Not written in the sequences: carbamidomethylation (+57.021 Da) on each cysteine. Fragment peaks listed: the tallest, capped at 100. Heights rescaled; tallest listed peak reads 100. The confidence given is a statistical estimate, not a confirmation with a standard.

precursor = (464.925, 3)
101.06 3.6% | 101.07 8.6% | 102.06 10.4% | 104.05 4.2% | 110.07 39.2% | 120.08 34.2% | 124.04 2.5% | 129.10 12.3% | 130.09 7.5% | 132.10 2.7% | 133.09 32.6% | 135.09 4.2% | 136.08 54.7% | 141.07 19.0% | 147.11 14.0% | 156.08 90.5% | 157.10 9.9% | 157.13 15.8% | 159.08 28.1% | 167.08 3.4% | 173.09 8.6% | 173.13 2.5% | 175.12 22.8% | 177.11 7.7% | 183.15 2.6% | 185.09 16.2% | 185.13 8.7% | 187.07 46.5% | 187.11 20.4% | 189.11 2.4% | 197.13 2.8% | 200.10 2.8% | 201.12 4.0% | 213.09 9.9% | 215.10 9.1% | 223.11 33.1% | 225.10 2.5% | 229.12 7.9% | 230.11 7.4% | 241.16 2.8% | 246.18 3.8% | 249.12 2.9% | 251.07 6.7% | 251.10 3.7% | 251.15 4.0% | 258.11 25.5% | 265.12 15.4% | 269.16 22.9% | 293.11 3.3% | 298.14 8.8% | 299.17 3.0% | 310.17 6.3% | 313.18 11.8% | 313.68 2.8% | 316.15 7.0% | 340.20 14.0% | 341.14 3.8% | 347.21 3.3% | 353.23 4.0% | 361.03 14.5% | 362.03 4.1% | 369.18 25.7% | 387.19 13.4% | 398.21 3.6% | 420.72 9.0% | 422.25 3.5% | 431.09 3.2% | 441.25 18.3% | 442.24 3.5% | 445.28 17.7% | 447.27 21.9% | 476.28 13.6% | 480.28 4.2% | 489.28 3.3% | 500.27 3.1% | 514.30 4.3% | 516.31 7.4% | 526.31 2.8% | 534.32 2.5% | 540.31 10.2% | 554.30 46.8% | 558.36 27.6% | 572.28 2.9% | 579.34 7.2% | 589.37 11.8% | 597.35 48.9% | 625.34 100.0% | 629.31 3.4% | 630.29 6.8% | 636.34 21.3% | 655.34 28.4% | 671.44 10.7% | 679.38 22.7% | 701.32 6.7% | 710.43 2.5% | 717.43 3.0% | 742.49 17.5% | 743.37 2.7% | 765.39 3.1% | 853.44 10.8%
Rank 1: RPVSNAIDVTALH [99%]
Modifications: none
Matched intensity: 35%
Taxon: Myxococcus xanthus
Measured neutral mass: 1391.753 Da
Residues the ladder does not order: R1-V3, S4-N5
Fragment annotation:
110.07,imm H
156.08,y1
251.15,y2-H2O
269.16,y2
298.14,int(DVT-H2O)
316.15,int(DVT)
340.20,y3
353.23,b3
387.19,int(DVTA)
398.21,int(PVSN)
422.25,b4-H2O
441.25,y4
526.31,a5
540.31,y5
554.30,b5
597.35,a6
625.34,b6
655.34,y6
Probably mixed in: GEALLAQVK [z=2] - y1 147.11, b2 187.07, y2 246.18, b3 258.11, y4 445.28, y5 558.36, y7 742.49

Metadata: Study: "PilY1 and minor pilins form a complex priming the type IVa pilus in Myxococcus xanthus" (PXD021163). The sample was taken from Myxococcus xanthus DK 1622. Sample conditions: strain: DK1622 derivative. Protease: trypsin. Instrument | Q Exactive.